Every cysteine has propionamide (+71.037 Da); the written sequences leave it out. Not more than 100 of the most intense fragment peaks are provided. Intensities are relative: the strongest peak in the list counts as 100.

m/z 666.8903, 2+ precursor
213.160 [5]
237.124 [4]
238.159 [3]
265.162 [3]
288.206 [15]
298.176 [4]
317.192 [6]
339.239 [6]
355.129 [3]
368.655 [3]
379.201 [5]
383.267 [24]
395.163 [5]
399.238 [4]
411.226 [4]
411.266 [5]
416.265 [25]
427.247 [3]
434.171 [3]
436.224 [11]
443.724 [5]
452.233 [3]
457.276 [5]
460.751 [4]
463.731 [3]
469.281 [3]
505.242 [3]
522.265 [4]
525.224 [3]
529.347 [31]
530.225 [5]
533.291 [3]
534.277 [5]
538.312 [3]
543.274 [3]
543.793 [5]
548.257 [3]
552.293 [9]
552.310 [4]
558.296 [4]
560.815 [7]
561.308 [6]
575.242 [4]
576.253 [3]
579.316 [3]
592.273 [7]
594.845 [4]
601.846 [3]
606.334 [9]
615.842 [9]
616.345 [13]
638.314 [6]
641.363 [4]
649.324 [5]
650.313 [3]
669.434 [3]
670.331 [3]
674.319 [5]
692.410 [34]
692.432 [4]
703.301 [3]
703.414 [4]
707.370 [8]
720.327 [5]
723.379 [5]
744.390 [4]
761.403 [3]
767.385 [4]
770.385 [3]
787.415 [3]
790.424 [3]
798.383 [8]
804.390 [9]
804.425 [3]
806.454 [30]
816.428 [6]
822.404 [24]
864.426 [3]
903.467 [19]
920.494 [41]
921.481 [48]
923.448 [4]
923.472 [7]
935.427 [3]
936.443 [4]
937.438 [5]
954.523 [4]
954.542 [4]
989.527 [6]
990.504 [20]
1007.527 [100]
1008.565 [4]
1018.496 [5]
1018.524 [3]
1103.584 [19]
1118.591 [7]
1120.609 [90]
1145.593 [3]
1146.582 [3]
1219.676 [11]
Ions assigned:
288.206 → y2 +IR
416.265 → y3 +Q
529.347 → y4 +L
692.410 → y5 +Y
806.454 → y6 +N
920.494 → y7 +N
460.751 → y7^2
1007.527 → y8 +S
1120.609 → y9 +L
560.815 → y9^2
1219.676 → y10 +V
213.160 → b2 +IV
641.363 → b6
804.425 → b7 +Y
399.238 → y3-NH3
903.467 → y7-NH3
452.233 → y7-NH3^2
989.527 → y8-H2O
990.504 → y8-NH3
1103.584 → y9-NH3
552.293 → y9-NH3^2
505.242 → int(NNYL)
Candidates:
  IVLSNNYLQIR [99%]
Modifications: none; Matched intensity: 52%; Cleavages seen: 9 of 10; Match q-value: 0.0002; Taxon: Homo sapiens; Neutral mass: 1331.766 Da; Termini: one end was not made by the enzyme; Residues whose order the peaks leave open: I10-R11

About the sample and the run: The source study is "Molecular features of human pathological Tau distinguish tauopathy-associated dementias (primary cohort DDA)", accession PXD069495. The sample was prepared from Homo sapiens. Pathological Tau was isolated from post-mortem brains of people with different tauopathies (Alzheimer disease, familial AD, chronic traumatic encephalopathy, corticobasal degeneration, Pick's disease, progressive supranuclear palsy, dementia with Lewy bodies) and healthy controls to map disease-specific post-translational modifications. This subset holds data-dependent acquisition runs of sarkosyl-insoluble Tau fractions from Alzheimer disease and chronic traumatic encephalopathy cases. Sample details: material: cerebral cortex; clinical group: Alzheimer disease; extract: sarkosyl-insoluble fraction. Peptides were produced with trypsin as the protease. Acquired on timsTOF Pro.